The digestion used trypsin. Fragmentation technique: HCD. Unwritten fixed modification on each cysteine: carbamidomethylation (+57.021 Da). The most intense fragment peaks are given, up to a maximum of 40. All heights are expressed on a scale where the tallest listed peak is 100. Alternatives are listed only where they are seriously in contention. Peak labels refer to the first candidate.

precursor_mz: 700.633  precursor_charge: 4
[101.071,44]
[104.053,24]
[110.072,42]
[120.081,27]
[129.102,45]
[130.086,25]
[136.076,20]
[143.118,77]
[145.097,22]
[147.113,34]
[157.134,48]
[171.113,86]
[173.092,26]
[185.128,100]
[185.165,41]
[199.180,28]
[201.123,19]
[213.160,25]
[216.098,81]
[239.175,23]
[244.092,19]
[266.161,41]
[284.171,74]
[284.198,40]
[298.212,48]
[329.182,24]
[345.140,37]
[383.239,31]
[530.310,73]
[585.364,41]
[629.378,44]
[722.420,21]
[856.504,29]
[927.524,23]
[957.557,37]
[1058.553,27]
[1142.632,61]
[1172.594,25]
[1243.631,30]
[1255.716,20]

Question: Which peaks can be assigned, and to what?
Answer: 185.128 is AI internal | 171.113 is b(2) | 216.098 is SQ internal | 143.118 is a(2) | 284.171 is y(2) | 530.310 is y(4) | 1142.632 is y(10) | 157.134 is AI-CO internal | 298.212 is AIL internal | 129.102 is y(1)-H2O | 629.378 is y(5) | 101.071 is Imm-Q | 110.072 is Imm-H | 185.165 is LV-CO internal | 266.161 is y(2)-H2O | 284.198 is b(3) | 957.557 is y(8) | 147.113 is y(1) | 383.239 is y(3) | 856.504 is y(7) | 120.081 is Imm-F | 1058.553 is b(10) | 173.092 is TA internal | 213.160 is LV internal | 130.086 is y(1)-NH3 | 104.053 is Imm-M | 329.182 is SQL internal | 145.097 is TA-CO internal | 1255.716 is y(11) | 201.123 is VT internal

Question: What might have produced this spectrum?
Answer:
1. VAILDDKTAMVTASQLGQTNLVFVHK	99%

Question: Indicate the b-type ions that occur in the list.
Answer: b2, b3 and b10.

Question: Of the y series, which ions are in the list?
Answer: y1, y2, y3, y4, y5, y7, y8, y10 and y11.

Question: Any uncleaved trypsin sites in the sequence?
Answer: 1 skipped, after K7.

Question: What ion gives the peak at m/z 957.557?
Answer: Peak at m/z 957.557, assigned y(8): the last 8 residues (TNLVFVHK), charge 1+.